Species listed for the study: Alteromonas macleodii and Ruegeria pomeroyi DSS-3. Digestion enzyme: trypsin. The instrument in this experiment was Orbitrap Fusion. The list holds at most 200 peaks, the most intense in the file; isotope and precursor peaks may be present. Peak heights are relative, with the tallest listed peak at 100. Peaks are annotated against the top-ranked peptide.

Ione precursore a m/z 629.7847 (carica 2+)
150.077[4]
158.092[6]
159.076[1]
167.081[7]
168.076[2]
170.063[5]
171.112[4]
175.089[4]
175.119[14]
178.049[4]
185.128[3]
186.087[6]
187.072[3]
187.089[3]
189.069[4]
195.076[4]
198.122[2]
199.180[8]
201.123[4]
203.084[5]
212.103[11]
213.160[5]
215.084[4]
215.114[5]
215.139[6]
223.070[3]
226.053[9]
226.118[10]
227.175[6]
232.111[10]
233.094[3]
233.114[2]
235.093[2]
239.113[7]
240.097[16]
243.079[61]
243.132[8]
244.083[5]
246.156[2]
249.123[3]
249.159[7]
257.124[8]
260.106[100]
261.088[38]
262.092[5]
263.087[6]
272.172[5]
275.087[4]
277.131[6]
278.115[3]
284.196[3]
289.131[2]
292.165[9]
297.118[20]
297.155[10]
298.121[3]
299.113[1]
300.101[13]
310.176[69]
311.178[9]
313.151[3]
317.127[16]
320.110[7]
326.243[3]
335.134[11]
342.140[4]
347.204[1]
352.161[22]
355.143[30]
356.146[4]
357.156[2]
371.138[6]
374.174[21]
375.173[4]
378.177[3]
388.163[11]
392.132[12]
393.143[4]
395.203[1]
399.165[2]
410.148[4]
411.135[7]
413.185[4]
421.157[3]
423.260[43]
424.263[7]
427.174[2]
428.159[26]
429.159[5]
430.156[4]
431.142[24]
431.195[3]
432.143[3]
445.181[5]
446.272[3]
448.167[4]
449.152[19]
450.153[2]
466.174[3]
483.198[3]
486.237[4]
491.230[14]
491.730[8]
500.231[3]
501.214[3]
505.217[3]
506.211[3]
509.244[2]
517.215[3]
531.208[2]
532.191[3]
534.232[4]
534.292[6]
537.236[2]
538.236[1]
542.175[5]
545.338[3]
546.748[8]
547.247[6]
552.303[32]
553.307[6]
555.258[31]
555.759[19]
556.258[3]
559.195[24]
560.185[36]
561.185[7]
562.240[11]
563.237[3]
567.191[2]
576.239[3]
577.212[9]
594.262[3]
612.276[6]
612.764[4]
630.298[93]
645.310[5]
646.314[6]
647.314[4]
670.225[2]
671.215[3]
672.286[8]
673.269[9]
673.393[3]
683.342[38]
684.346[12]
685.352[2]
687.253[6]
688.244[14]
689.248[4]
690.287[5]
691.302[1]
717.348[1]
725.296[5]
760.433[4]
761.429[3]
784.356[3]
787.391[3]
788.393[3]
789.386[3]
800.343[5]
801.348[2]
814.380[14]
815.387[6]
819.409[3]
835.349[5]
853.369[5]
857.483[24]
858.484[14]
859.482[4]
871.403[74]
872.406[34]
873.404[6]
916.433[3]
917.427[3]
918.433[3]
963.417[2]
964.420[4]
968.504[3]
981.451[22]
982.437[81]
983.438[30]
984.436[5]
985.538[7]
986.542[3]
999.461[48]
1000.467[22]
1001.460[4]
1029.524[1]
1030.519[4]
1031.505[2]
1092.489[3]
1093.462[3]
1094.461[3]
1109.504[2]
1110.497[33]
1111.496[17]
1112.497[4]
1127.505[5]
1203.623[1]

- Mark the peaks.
  QG-CO internal = 158.092 | QG internal = 186.087 | GM internal = 189.069 | EL-CO internal = 215.139 | a2 = 232.111 | ME-CO internal = 233.094 | a2 iso1 = 233.114 | MM-CO internal = 235.093 | b2-NH3 = 243.079 | EL internal = 243.132 | b2-NH3 iso1 = 244.083 | QQ internal = 257.124 | b2 = 260.106 | ME internal = 261.088 | ME internal iso1 = 262.092 | MM internal = 263.087 | y2-H2O = 292.165 | y2 = 310.176 | y2 iso1 = 311.178 | QGM internal = 317.127 | GMM internal = 320.110 | b3-NH3 = 371.138 | MEL internal = 374.174 | b3 = 388.163 | MME internal = 392.132 | y3 = 423.260 | y3 iso1 = 424.263 | b4-H2O = 427.174 | b4-NH3 = 428.159 | b4-NH3 iso1 = 429.159 | b4 = 445.181 | QGMM internal = 448.167 | GMME internal = 449.152 | GMME internal iso1 = 450.153 | y8-H2O(2+) = 491.230 | y8-H2O(2+) iso1 = 491.730 | y8(2+) = 500.231 | MMEL internal = 505.217 | y4-H2O = 534.292 | MELY internal = 537.236 | y4 = 552.303 | y4 iso1 = 553.307 | y9-H2O(2+) = 555.258 | y9-H2O(2+) iso1 = 555.759 | y9-H2O(2+) iso2 = 556.258 | b5-NH3 = 559.195 | y5 = 683.342 | y5 iso1 = 684.346 | y5 iso2 = 685.352 | y6 = 814.380 | y6 iso1 = 815.387 | y7 = 871.403 | y7 iso1 = 872.406 | y7 iso2 = 873.404 | y8-H2O = 981.451 | y8-NH3 = 982.437 | y8-NH3 iso1 = 983.438 | y8-NH3 iso2 = 984.436 | y8 = 999.461 | y8 iso1 = 1000.467 | y9-H2O = 1109.504 | y9-NH3 = 1110.497 | y9-NH3 iso1 = 1111.496 | y9-NH3 iso2 = 1112.497

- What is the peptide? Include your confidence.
  MQQGMMELYK (confidence 99%)

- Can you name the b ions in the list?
  b2, b3 and b4.

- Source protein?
  Membrane protein insertase YidC (yidC, Q5LW11, Ruegeria pomeroyi), residues 431 to 440.

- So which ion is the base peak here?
  That's b2 at m/z 260.106, in other words the first 2 residues (MQ), charge 1+.

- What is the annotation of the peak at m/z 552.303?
  m/z 552.303 is labelled y4, which refers to the last 4 residues (ELYK), charge 1+.